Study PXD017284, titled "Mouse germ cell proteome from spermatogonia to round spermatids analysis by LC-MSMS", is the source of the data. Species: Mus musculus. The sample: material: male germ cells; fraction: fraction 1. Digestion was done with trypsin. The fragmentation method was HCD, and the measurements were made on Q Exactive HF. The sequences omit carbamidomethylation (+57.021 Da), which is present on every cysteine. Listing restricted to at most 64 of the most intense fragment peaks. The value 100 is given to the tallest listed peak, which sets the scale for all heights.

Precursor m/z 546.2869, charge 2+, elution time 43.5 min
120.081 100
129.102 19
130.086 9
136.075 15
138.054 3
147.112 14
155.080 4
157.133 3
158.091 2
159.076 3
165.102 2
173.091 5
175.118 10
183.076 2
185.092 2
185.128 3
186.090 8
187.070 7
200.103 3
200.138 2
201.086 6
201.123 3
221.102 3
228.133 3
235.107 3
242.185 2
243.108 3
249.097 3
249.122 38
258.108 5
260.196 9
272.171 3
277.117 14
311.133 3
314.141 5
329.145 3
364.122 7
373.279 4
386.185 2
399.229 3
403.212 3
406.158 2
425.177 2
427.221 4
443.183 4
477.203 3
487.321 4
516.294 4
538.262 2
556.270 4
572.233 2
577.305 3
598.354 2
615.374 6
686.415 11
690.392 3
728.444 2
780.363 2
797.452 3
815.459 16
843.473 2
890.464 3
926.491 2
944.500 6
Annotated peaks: y(1)+ +K (147.112); y(2)+ +L (260.196); y(3)+ +I (373.279); y(4)+ +N (487.321); y(5)+ +Q (615.374); y(6)+ +A (686.415); y(7)+ +E (815.459); y(8)+ +E (944.500); b(2)+ +FE (277.117); b(3)+ +E (406.158); y(1)-H2O+ (129.102); y(1)-NH3+ (130.086); y(2)-H2O+ (242.185); y(5)-NH3+ (598.354); y(7)-H2O+ (797.452); y(7)-H2O++ (399.229); y(8)-H2O+ (926.491); a(2)+ (249.122); internal EA-CO (173.091); internal EA-H2O (183.076); internal AQ (200.103); internal NI-CO (200.138); internal EA (201.086); internal NI (228.133); internal QN (243.108); internal EAQ-H2O (311.133); internal EAQ (329.145); internal EAQN (443.183); F immonium (120.081)
Rank 1: FEEAQNILK (prob. 0.99)
Chemical formula: C49H78N12O16; Calculated monoisotopic mass: 1090.5659 Da; From protein: E3 SUMO-protein ligase RanBP2 (Ranbp2, Q9ERU9); Protein's organism: Mus musculus; Precursor neutral mass: 1090.559 Da